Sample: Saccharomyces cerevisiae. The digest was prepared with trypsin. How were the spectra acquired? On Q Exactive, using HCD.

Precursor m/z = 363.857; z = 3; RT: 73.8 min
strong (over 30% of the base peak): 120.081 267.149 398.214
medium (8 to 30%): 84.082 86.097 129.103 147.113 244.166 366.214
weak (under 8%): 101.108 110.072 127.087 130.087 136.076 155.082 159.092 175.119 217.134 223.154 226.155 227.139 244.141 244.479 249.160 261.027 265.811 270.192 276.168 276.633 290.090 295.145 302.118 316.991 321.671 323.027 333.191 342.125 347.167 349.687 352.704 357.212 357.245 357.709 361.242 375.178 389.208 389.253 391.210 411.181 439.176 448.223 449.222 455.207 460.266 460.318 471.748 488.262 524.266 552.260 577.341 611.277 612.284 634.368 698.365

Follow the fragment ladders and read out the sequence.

The precursor, m/z 363.857 with charge state 3+, has neutral mass 1088.549 Da.

y-ion ladder, read starting at the C-terminus, from H2O plus a proton (19.018):
y1 147.113: +128.095 = K
y2 244.166: +97.053 = P
y? 698.365: +454.199 = residues not identified by this step
MH+ exceeds the last y ion by 391.19, corresponding to residues not identified by this step

b series (read from the N-terminus; start 1.007, a proton):
b2 295.145: +294.138 = maybe F + F
b4 449.222: +154.077 = a gap that may be G + P (this step gives no order)

Given the precursor mass, the b ion at 295.145 and the y ion at 698.365 break bonds that are 97.05 apart: P
Given the precursor mass, the b ion at 449.222 and the y ion at 698.365 break bonds that are 57.02 apart: G
Given the precursor mass, the b ion at 449.222 and the y ion at 244.166 break bonds that are 397.18 apart: residues not identified by this step

These singly charged ions give only part of the sequence: [gap 294.138]PG[gap 397.18]PK.

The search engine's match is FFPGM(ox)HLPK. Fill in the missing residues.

The gap of 294.138 is FF, calculated 294.137.
The gap of 397.18 is M(ox)HL, calculated 397.178.
The whole peptide comes to 1088.548 Da, against 1088.549 measured.

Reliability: high
Assigned peaks:
immonium K-NH3	84.082
immonium L/I	86.097
immonium K	101.108
immonium H	110.072
immonium F	120.081
internal PG-CO	127.087
y1-H2O	129.103
y1-NH3	130.087
y1	147.113
internal PG	155.082
y2-H2O	226.155
y2-NH3	227.139
y2	244.166
y7 3+	265.811
a2	267.149
b2	295.145
internal PGM(ox)	302.118
internal GM(ox)H	342.125
y6 2+	349.687
y7-CH4SO 2+	366.214
y7 2+	398.214
internal PGM(ox)H	439.176
b4	449.222
internal GM(ox)HL	455.207
y8 2+	471.748
internal PGM(ox)HL	552.260
y6-CH4SO	634.368
y6	698.365